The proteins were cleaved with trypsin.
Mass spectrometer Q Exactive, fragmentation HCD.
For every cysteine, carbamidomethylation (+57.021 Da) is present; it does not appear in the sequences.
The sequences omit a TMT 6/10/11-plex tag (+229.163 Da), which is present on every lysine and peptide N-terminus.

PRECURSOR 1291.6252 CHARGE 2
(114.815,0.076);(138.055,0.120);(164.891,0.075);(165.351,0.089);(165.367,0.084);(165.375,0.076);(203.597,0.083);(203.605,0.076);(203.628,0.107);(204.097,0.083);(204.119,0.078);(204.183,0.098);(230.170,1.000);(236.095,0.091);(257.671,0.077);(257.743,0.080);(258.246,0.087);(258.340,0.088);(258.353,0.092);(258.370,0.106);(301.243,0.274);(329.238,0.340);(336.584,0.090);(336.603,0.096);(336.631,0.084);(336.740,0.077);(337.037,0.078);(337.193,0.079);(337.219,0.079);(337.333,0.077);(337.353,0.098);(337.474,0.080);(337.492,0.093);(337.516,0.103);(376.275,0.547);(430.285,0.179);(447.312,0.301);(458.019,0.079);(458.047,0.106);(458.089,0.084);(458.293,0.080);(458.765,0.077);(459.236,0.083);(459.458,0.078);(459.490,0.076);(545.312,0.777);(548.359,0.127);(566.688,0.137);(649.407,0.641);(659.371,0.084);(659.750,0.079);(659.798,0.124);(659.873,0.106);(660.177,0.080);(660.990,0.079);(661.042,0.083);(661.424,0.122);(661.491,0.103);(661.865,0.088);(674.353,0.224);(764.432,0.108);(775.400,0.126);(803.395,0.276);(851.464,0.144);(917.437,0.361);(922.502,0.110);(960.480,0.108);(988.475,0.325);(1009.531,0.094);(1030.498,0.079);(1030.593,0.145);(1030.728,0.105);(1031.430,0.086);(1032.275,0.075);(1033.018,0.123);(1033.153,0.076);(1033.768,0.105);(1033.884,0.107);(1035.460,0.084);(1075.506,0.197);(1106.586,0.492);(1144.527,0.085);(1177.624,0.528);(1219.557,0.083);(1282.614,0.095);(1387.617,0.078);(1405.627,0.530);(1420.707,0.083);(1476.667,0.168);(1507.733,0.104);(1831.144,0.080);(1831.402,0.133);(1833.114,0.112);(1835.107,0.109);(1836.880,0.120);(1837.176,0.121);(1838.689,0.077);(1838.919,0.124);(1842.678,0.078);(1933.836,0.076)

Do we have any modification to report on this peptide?
Modifications to report: none.

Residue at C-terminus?
K (lysine).

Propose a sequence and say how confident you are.
VTDEENASSGADAPSASDTTAK
Confidence: high
Next best: none close

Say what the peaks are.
[(230.170, "whole tag"), (545.312, "b3"), (649.407, "y4"), (376.275, "y1"), (1405.627, "b12"), (1177.624, "y10"), (1106.586, "y9"), (917.437, "b6"), (329.238, "b1"), (988.475, "b7"), (447.312, "y2"), (803.395, "b5"), (301.243, "a1"), (674.353, "b4"), (1075.506, "b8"), (430.285, "b2"), (1476.667, "b13"), (851.464, "y6"), (548.359, "y3"), (775.400, "a5"), (922.502, "y7"), (764.432, "y5"), (960.480, "a7"), (1507.733, "y14"), (1282.614, "prec-H2O^2"), (1009.531, "y8"), (1144.527, "b9-H2O"), (1219.557, "b10"), (1420.707, "y13"), (1387.617, "b12-H2O"), (1933.836, "b18")]

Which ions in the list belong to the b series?
b1, b2, b3, b4, b5, b6, b7, b8, b10, b12, b13 and b18.

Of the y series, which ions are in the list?
y1, y2, y3, y4, y5, y6, y7, y8, y9, y10, y13 and y14.

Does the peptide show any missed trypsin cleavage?
None were missed.

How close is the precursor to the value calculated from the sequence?
By calculation the m/z is 1291.6271, which means an error of -1.5 ppm.